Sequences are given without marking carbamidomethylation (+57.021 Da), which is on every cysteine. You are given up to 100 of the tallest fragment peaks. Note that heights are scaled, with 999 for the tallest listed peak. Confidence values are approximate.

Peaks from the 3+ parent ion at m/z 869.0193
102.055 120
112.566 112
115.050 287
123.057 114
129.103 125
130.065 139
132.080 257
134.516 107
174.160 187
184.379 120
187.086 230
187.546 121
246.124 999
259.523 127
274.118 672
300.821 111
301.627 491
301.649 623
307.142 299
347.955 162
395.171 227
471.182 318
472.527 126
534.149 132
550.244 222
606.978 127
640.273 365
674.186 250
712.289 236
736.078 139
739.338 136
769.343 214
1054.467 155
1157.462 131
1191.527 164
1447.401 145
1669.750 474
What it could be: {"SWEDCEEPFSFHEWVFGECK": "very likely"}
Modified residues: only the fixed ones; Error: -0.1 ppm; Share of listed intensity explained: 42%; Cleavages seen: 7 of 19; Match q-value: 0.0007; Measured neutral mass: 2604.036 Da
Peaks accounted for: a2 (246.124); b2 (274.118); y13 (1669.750); y5 (640.273); y2 (307.142); y9 (1191.527); y8 (1054.467); y6 (739.338); internal-EDCE (534.149); y18-H2O++ (1157.462); y1-H2O (129.103); imm(E) (102.055)

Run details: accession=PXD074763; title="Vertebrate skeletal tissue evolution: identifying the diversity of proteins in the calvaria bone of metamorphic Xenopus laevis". Sample: Xenopus laevis. The sample: material: calvaria bone (frontoparietal); time: stage NF60 (metamorphic tadpole). Digestion of the proteins employed trypsin. The instrument was Q Exactive HF-X. Note that fragments of known charge are reported as if singly charged.